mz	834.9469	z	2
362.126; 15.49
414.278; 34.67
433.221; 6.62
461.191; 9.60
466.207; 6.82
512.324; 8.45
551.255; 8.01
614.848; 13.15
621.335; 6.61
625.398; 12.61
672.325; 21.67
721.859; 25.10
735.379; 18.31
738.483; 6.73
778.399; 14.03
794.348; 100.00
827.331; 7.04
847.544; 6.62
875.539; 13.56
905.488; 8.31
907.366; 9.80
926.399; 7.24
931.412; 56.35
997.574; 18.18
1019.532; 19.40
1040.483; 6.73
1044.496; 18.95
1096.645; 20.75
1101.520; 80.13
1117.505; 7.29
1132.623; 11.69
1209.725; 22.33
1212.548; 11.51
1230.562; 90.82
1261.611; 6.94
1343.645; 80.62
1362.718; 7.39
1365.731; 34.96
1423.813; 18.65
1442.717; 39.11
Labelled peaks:
y6	794.348
y7	931.412
y7^2+	466.207
y8	1044.496
y9	1101.520
y9^2+	551.255
y10	1230.562
y11	1343.645
y11^2+	672.325
y12	1442.717
y12^2+	721.859
y13^2+	778.399
b6	625.398
b7	738.483
b8	875.539
b12	1365.731
y10-H2O	1212.548
a8	847.544
Best hit: ILVIEGLHPMFDER - 99%
Error: +5.2 ppm; Share of listed intensity explained: 69%; Bond coverage: 9 of 13; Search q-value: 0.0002; From protein: Phosphoribulokinase, chloroplastic (At1g32060, P25697); Protein's organism: Arabidopsis thaliana; Measured neutral mass: 1667.879 Da

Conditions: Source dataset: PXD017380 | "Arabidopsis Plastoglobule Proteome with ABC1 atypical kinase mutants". The material is from Arabidopsis thaliana. Recorded for this sample: strain: Col-0; time: 2.5 weeks growth; medium: soil, 16 hour photoperiod. Digestion protease: trypsin. Acquired on Q Exactive.